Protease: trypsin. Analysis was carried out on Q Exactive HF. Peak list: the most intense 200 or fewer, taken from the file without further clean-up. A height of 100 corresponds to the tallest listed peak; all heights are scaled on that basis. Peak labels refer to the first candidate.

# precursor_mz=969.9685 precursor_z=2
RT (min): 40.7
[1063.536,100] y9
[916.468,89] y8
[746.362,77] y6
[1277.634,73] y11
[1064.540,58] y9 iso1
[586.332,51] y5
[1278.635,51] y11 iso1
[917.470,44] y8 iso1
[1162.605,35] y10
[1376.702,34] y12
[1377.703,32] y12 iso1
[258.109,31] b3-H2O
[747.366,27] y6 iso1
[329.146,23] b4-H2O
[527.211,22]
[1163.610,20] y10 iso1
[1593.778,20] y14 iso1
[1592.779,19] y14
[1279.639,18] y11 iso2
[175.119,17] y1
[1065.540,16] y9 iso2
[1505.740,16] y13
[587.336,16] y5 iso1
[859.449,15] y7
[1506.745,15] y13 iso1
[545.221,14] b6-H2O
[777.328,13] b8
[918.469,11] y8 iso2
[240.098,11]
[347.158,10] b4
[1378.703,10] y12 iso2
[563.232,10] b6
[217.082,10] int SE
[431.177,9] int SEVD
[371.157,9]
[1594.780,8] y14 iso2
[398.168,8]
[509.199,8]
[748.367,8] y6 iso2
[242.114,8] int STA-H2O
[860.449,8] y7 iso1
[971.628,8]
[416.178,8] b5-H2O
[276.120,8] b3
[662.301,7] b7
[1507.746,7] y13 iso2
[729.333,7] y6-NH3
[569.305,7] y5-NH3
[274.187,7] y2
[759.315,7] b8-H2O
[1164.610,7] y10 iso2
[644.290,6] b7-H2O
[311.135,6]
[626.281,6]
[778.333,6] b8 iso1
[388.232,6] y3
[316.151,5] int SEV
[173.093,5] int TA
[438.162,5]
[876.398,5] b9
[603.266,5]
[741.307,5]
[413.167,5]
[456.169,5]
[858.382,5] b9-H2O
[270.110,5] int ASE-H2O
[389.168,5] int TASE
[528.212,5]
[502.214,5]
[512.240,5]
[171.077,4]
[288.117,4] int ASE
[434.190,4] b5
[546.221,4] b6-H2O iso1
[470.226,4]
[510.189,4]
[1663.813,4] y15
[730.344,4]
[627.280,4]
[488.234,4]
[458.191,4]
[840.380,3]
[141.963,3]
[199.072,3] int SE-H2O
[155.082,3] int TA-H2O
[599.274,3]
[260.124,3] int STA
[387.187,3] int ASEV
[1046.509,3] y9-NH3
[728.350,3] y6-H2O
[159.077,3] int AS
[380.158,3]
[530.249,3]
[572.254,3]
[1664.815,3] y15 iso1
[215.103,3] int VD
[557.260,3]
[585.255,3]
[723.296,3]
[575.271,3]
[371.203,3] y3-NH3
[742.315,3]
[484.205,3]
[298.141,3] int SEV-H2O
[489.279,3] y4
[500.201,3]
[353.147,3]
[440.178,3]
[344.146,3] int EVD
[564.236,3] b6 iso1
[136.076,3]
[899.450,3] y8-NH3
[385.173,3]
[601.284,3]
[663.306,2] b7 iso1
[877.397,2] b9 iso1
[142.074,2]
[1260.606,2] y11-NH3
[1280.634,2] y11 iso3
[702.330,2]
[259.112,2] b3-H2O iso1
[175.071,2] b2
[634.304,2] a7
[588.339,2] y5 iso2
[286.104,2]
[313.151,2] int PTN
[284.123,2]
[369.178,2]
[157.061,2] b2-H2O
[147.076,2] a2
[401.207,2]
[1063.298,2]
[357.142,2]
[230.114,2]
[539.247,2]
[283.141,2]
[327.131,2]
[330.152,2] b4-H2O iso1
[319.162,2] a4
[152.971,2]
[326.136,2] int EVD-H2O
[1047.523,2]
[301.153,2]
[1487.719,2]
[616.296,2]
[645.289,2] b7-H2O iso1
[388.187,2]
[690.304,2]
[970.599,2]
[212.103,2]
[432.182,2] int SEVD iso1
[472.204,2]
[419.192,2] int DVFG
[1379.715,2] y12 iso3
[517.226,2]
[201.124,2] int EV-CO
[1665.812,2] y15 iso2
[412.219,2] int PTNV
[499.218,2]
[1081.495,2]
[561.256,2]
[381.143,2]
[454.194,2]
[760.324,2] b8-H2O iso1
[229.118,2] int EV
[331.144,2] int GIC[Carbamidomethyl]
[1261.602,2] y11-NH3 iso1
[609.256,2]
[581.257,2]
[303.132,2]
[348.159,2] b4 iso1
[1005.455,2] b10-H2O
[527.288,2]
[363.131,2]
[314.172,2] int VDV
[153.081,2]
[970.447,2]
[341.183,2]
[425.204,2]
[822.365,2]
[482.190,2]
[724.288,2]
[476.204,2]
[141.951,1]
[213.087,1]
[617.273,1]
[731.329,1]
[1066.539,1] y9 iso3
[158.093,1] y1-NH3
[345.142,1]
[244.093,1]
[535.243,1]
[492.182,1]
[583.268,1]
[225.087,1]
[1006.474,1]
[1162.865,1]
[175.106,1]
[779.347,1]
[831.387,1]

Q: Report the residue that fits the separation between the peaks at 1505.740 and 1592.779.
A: The separation is 87.039, consistent with serine (S) at residue mass 87.032.

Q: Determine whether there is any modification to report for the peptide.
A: The answer is yes: carbamidomethylation on C13.

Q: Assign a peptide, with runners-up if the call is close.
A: {"SSTASEVDVFGIC[Carbamidomethyl]PTNVR": "99%"}

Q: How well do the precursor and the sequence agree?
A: Compared with the calculated m/z (969.9649), the error amounts to +3.7 ppm.

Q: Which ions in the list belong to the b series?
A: b2, b3, b4, b5, b6, b7, b8 and b9.

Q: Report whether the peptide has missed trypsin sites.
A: No, none.

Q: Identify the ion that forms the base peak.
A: At m/z 1063.536: y9, corresponding to the last 9 residues (FGICPTNVR), charge 1+.